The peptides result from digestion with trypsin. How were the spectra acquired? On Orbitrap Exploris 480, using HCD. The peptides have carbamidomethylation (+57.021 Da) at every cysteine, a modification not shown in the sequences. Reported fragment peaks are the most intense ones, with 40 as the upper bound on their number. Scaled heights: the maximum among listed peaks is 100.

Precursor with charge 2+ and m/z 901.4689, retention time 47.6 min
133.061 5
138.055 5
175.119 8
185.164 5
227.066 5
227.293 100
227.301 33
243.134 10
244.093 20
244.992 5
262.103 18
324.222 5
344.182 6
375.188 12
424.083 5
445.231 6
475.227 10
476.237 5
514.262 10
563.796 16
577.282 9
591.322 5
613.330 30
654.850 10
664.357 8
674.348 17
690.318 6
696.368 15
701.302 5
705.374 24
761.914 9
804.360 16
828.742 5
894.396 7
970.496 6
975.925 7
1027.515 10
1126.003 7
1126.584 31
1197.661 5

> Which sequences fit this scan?
DTLTSRPAQGVVTTLEN 99%

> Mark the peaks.
133.061 (y1) | 243.134 (int(LE)) | 244.093 (y2-H2O) | 262.103 (y2) | 344.182 (int(TLE)) | 375.188 (y3) | 445.231 (int(TTLE)) | 476.237 (y4) | 514.262 (b10²⁺) | 563.796 (b11²⁺) | 577.282 (y5) | 613.330 (b12²⁺) | 654.850 (b13-H2O²⁺) | 674.348 (b6) | 705.374 (b14-H2O²⁺) | 761.914 (b15-H2O²⁺) | 970.496 (b9) | 1027.515 (b10) | 1126.584 (b11)

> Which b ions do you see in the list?
b6, b9, b10, b11 and b12.

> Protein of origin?
Fibronectin (FN1, P02751), residues 1888 to 1904.

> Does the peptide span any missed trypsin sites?
Zero missed sites.

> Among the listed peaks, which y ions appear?
y1, y2, y3, y4 and y5.